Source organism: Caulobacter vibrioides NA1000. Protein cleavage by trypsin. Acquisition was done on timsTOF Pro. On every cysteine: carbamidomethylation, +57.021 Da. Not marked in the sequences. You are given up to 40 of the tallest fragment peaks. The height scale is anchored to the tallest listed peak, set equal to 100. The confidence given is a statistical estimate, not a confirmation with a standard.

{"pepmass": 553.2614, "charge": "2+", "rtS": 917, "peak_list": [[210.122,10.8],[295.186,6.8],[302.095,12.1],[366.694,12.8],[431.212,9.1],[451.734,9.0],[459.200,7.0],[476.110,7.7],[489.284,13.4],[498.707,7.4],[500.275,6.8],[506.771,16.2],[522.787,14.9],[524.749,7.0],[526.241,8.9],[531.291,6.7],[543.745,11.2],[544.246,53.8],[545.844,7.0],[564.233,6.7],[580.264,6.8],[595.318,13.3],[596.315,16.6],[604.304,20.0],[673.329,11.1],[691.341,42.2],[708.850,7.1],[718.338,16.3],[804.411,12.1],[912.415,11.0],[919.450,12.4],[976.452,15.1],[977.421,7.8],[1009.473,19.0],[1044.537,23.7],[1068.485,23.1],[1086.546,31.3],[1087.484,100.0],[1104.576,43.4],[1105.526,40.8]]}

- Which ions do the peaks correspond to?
  302.095 -> b3; 489.284 -> y4; 524.749 -> y9^2; 544.246 -> precursor-H2O^2; 604.304 -> y5; 673.329 -> y6-H2O; 691.341 -> y6; 804.411 -> y7; 919.450 -> y8

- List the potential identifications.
  GEDLSDADRK (prob. 0.99)

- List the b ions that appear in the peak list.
  b3.

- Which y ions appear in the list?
  y4, y5, y6, y7, y8 and y9.

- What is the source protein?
  RNA polymerase sigma factor RpoD (rpoD, P52324), residues 274 to 283.